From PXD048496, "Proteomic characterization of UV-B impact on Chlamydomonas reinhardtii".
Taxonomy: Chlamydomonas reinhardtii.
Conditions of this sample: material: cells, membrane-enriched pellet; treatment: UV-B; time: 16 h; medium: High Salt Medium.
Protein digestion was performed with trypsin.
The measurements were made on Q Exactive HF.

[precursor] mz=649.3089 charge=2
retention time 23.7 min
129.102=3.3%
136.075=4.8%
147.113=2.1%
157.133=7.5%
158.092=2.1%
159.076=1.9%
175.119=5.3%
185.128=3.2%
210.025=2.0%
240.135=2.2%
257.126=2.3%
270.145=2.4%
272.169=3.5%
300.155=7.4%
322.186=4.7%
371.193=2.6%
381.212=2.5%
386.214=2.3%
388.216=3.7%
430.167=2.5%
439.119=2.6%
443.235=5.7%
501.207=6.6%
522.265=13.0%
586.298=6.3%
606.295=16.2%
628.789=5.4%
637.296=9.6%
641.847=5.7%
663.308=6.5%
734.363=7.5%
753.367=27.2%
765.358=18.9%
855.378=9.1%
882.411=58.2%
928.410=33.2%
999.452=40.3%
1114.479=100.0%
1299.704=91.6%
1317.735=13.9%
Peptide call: ASSGIEFYGPNR
Probability: 90%
Calculated mass: 1296.6099 Da
Explained intensity: 24%
Bonds covered: 7 of 11
Protein match: Chlorophyll a-b binding protein, chloroplastic (LhcII-1.3, Q93WL4)
Protein positions: 34-45
Organism: Chlamydomonas reinhardtii
Specificity: one end was not made by the enzyme
Order taken from the database: A1-S2, S3-I5, P10-N11
Peaks accounted for: 175.119 y1, 386.214 y3, 443.235 y4, 606.295 y5, 753.367 y6, 882.411 y7, 159.076 b2, 158.092 y1-NH3, 300.155 GIE internal, 136.075 Y immonium